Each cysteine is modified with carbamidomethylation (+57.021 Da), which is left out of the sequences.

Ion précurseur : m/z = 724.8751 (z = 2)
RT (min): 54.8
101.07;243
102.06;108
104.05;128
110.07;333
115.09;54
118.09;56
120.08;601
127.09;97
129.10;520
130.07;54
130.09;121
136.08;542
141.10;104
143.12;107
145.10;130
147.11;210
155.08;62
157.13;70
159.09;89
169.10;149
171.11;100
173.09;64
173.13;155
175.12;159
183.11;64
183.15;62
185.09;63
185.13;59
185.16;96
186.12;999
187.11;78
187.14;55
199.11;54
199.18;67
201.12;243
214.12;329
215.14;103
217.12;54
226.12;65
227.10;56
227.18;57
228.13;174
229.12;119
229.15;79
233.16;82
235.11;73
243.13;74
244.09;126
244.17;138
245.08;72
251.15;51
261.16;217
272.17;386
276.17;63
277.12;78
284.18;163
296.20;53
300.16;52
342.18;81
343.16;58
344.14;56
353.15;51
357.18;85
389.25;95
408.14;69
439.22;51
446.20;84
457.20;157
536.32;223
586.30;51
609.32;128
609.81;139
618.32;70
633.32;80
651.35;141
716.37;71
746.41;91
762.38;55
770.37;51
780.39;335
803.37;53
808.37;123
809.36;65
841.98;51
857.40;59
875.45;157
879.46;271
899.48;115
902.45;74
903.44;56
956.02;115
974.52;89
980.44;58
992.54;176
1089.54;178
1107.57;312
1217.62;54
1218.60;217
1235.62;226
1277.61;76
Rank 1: NVQDLVEDFKNK
Est. probability: 0.99
PTMs: none | Chemical formula: C63H101N17O22 | Calculated mass: 1447.7307 Da | Precursor error: +3.4 ppm | Explained intensity: 52% | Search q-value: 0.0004
Peak identities:
147.11  y1+
261.16  y2+
389.25  y3+
536.32  y4+
651.35  y5+
780.39  y6+
879.46  y7+
992.54  y8+
1107.57  y9+
1235.62  y10+
618.32  y10++
214.12  b2+
342.18  b3+
457.20  b4+
129.10  y1-H2O+
130.09  y1-NH3+
762.38  y6-H2O+
974.52  y8-H2O+
1217.62  y10-H2O+
1218.60  y10-NH3+
609.32  y10-H2O++
609.81  y10-NH3++
186.12  a2+
201.12  int DL-CO
228.13  int VQ
229.12  int DL
245.08  int ED
276.17  int FK
343.16  int VQD
344.14  int VED
357.18  int QDL
101.07  imm Q
102.06  imm E
120.08  imm F

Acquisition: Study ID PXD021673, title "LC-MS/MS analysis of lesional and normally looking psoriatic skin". Origin (species): Homo sapiens. Experimental condition: material: healthy skin; clinical group: healthy volunteer. The proteins underwent trypsin digestion. Instrument and fragmentation method: Q Exactive, HCD.